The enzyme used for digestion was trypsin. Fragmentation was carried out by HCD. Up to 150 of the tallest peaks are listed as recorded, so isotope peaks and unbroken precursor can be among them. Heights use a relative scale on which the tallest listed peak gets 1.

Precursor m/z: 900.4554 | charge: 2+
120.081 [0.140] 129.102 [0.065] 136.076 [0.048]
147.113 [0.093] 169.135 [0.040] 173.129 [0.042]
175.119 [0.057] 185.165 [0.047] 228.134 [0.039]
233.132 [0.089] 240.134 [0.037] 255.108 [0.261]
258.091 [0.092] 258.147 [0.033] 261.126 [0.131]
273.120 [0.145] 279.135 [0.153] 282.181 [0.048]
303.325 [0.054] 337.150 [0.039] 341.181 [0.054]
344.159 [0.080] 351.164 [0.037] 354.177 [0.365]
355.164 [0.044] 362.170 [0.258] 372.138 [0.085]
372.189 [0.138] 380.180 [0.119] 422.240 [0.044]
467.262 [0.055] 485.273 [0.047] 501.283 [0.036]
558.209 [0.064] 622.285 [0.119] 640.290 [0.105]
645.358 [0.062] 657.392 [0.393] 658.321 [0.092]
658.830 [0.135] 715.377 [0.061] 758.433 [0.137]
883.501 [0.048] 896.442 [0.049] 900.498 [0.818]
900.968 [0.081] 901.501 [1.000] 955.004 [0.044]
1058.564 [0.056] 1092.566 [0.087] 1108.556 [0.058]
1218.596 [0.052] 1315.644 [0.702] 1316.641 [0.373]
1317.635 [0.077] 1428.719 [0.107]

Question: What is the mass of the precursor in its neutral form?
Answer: Applying (m/z − 1.00728) × 2 yields 1798.896 Da.

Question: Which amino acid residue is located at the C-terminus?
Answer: The residue is lysine (K).

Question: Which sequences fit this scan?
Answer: NGTVLPC(+57.02)NWTPGAATIK, probability 0.99

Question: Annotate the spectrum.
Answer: y1-H2O 129.102, y1 147.113, int(GTV-H2O) 240.134, b3-H2O 255.108, int(PC(+57.02)) 258.091, int(GTV) 258.147, b3 273.120, b4-H2O 354.177, b4-NH3 355.164, b4 372.189, b5-H2O 467.262, b5 485.273, int(PC(+57.02)NW) 558.209, y7 657.392, y12^2+ 658.321, y8 758.433, y10 1058.564, y11 1218.596, y12 1315.644, y12 isotope 1316.641, y12 2nd isotope 1317.635, y13 1428.719

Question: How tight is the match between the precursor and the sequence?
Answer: The computed m/z is 900.4591; the error is therefore -4.1 ppm.

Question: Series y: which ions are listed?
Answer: y1, y7, y8, y10, y11, y12 and y13.